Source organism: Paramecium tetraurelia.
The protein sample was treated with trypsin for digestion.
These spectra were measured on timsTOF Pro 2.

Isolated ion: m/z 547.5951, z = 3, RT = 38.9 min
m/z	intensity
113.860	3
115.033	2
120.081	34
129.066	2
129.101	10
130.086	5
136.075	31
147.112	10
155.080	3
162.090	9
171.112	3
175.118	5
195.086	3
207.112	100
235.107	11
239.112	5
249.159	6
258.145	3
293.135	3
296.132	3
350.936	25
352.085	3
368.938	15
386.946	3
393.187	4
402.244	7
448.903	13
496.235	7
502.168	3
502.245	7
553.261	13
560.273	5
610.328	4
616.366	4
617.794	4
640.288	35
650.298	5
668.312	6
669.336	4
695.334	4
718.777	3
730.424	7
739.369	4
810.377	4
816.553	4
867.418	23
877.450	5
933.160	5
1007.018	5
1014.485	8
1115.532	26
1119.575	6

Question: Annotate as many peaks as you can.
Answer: y1 +K 147.112, y4 +GYE 496.235, y5 +G 553.261, y6 +S 640.288, y9 +GAV 867.418, y10 +F 1014.485, y11 +T 1115.532, b2 +SF 235.107, y1-H2O 129.101, y1-NH3 130.086, y2-H2O 258.145, y12-H2O^2+ 617.794, a2 207.112, int GA 129.066, int PG 155.080, int AV 171.112, int GH 195.086, int HT 239.112, int GHT 296.132, int PGHT 393.187, Imm-F 120.081, Imm-Y 136.075

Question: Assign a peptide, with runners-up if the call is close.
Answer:
1. SFPGHTFGAVSGGYEK - very high, 99%

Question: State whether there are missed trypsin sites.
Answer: There are none.